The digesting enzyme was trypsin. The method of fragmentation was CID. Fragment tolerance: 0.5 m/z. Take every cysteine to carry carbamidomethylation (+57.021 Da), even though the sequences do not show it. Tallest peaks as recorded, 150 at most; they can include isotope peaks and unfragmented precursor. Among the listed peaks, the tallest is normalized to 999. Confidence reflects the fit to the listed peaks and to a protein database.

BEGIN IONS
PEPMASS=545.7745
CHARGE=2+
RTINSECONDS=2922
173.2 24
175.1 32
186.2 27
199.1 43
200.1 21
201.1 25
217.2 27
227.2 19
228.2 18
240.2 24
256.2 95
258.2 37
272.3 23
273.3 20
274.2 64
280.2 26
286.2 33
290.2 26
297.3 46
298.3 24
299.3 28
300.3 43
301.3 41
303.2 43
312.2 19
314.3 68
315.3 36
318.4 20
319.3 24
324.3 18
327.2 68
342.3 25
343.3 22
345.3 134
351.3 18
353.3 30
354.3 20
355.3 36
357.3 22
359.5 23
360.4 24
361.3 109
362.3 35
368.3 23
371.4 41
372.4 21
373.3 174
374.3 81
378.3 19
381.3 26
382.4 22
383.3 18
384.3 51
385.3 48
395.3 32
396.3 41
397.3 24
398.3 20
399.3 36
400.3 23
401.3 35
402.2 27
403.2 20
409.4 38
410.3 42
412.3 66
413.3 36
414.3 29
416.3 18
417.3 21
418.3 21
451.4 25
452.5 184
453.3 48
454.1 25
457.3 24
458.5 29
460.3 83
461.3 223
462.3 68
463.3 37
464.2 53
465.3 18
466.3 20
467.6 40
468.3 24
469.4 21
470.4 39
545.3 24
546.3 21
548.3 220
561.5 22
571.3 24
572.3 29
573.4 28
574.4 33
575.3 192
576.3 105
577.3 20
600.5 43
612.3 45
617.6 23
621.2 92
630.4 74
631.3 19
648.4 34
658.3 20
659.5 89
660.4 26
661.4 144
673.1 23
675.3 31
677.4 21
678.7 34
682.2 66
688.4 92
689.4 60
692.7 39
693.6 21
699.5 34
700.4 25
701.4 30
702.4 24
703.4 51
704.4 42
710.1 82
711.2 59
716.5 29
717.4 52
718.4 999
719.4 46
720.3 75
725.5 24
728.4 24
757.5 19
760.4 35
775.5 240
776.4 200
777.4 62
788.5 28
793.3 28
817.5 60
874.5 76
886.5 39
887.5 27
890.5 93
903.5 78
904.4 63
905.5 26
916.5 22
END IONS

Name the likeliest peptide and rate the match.
DTGVGISSAQR
Certainty: 90%

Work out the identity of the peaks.
y1 175.1, b2-H2O 199.1, b2 217.2, b3-H2O 256.2, b3 274.2, y2 303.2, a4 345.3, b4 373.3, y3 374.3, y4 461.3, y4 isotope 462.3, y5 548.3, b7-H2O 612.3, b7 630.4, b7 isotope 631.3, y6 661.4, b8 717.4, y7 718.4, y7 isotope 719.4, b9 788.5, y8 817.5, y9 874.5, b10 916.5

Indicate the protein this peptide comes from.
histidine kinase (Bd0584, Q6MQ95, Bdellovibrio bacteriovorus), residues 452 to 462.